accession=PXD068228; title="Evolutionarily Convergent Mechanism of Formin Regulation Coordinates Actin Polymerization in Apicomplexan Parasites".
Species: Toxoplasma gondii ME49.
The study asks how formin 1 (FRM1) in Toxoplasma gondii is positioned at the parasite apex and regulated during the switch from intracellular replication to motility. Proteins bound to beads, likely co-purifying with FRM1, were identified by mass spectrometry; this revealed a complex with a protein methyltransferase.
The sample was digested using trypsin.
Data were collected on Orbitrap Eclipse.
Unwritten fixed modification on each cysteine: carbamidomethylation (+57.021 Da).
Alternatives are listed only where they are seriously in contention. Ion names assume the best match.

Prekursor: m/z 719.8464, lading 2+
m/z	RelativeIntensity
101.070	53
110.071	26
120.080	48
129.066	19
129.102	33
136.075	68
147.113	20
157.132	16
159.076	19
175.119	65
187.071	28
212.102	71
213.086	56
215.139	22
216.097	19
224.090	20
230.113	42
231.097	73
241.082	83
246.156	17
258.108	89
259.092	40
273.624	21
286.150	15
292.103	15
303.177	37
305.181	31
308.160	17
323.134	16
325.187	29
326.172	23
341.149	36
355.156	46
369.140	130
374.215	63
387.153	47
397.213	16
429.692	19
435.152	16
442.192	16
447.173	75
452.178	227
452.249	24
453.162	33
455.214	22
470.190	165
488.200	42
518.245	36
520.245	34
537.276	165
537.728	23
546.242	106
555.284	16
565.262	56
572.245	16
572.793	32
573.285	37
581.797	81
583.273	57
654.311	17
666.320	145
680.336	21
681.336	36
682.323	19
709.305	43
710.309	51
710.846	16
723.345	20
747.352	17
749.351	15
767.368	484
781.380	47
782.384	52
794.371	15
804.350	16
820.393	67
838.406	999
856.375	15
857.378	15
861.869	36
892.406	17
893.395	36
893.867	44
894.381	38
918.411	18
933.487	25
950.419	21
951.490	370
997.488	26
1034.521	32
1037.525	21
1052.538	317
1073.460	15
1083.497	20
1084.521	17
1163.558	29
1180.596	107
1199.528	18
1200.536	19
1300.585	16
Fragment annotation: 101.070 = immonium Q | 136.075 = immonium Y | 175.119 = y1 | 212.102 = internal QT-H2O | 215.139 = internal TL | 230.113 = internal QT | 231.097 = a2 | 241.082 = b2-H2O | 258.108 = internal EQ | 259.092 = b2 | 286.150 = y2-NH3 | 303.177 = y2 | 369.140 = b3-H2O | 374.215 = y3 | 387.153 = b3 | 470.190 = b4-H2O | 488.200 = b4 | 537.276 = y4 | 581.797 = y10-H2O++ | 583.273 = b5-H2O | 654.311 = b6-H2O | 666.320 = y5 | 710.846 = precursor-H2O++ | 749.351 = y6-H2O | 767.368 = y6 | 820.393 = y7-H2O | 838.406 = y7 | 933.487 = y8-H2O | 951.490 = y8 | 1034.521 = y9-H2O | 1052.538 = y9 | 1180.596 = y10
Suggested sequence: EEQTLATEYAQR
Posterior probability: 99%
PTMs: none
Calculated mass: 1437.6736 Da
Error: +3.2 ppm
Intensity explained: 65%
Cleavages seen: 10 of 11
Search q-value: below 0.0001
Protein: Glyceraldehyde-3-phosphate dehydrogenase GAPDH2 (GAPDH2, A0A125YM60)
Residues: 111-122
Observed mass: 1437.678 Da
Residues the ladder does not order: none